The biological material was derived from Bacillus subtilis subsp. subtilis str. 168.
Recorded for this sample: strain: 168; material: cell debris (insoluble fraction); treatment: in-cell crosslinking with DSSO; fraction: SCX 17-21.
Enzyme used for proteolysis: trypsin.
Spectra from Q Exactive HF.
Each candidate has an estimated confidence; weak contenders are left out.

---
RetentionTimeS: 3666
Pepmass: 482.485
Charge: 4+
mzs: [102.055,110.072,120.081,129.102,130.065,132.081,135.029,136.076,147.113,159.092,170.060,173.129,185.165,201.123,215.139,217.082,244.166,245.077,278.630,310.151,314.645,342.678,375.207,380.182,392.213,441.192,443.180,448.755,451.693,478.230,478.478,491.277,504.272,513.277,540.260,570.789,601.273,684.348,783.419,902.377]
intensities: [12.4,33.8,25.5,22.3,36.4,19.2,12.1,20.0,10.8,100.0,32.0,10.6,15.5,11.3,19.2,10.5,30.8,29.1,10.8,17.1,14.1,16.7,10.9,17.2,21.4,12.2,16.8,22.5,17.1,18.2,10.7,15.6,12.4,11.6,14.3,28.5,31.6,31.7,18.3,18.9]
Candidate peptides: {"WREEWDEIVTAHMPK": 0.99}
Monoisotopic mass: 1925.9094 Da | Explained intensity: 70% | Bond coverage: 9 of 14 | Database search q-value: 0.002 | Neutral mass: 1925.911 Da
Peak assignments: 159.092 (imm. W); 110.072 (imm. H); 684.348 (y6); 601.273 (b4); 244.166 (y2); 245.077 (DE internal); 570.789 (y10^2); 448.755 (y8^2); 129.102 (y1-H2O); 392.213 (y7^2); 902.377 (b6); 783.419 (y7); 478.230 (precursor-NH3^4); 451.693 (b6^2); 310.151 (TAH internal); 443.180 (b6-NH3^2); 342.678 (y6^2); 504.272 (y9-H2O^2); 102.055 (imm. E); 441.192 (TAHM internal); 513.277 (y9^2); 201.123 (VT internal); 375.207 (y3); 147.113 (y1); 478.478 (precursor-NH3^4 M+1); 173.129 (VT-CO internal); 217.082 (DE-CO internal)